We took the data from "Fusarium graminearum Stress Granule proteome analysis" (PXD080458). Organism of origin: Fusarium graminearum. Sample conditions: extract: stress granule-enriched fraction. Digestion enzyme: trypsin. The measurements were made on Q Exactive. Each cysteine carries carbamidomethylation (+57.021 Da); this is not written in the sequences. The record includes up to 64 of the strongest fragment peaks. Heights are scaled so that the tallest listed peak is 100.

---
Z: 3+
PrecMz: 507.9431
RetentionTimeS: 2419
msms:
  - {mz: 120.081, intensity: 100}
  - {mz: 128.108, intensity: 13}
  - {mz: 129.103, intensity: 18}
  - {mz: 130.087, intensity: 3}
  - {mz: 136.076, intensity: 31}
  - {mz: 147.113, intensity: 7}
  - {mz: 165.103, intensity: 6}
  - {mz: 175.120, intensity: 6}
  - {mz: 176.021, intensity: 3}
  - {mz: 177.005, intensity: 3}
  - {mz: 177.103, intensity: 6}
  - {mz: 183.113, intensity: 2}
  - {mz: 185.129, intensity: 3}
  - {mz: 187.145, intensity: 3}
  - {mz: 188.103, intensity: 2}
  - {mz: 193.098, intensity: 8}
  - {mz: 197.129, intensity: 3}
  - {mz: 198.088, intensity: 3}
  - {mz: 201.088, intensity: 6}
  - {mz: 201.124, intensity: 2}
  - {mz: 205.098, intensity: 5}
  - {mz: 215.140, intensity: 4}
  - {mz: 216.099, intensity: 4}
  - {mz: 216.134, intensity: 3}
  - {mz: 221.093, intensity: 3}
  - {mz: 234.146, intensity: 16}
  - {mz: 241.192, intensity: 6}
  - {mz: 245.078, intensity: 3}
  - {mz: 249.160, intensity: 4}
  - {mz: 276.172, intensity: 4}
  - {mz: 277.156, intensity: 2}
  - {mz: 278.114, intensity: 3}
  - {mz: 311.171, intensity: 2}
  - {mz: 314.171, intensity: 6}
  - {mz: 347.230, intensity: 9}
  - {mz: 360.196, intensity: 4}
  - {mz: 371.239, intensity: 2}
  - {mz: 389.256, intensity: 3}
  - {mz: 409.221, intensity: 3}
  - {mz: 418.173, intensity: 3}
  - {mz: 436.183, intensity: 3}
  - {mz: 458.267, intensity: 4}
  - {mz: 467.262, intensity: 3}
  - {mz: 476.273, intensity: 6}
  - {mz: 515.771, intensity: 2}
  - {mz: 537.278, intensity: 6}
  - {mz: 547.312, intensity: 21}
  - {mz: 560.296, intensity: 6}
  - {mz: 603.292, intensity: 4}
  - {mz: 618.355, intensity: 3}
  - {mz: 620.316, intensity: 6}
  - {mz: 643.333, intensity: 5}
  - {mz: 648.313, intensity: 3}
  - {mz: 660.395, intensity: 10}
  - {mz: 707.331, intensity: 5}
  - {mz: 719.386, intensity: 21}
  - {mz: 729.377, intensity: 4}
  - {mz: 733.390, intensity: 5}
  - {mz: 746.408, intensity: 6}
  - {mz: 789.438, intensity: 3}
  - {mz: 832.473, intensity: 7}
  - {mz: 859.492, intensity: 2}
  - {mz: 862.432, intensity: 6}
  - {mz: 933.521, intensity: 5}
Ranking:
1) FKLTQDEIAEISK, 99%
Chemical formula: C68H112N16O23 | Theoretical neutral mass: 1520.8086 Da | Intensity explained: 54% | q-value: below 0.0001 | Precursor neutral mass: 1520.807 Da | Order not fixed by the main ion series: F1-K2, T4-D6
Peak labels: 147.11 y1 | 234.15 y2 | 347.23 y3 | 476.27 y4 | 547.31 y5 | 660.40 y6 | 789.44 y7 | 276.17 b2 | 389.26 b3 | 733.39 b6 | 862.43 b7 | 129.10 y1-H2O | 130.09 y1-NH3 | 216.13 y2-H2O | 458.27 y4-H2O | 183.11 internal IS-H2O | 185.13 internal IA | 187.15 internal LT-CO | 197.13 internal LT-H2O | 201.09 internal AE | 201.12 internal IS | 215.14 internal LT | 245.08 internal DE | 314.17 internal EIA | 120.08 imm F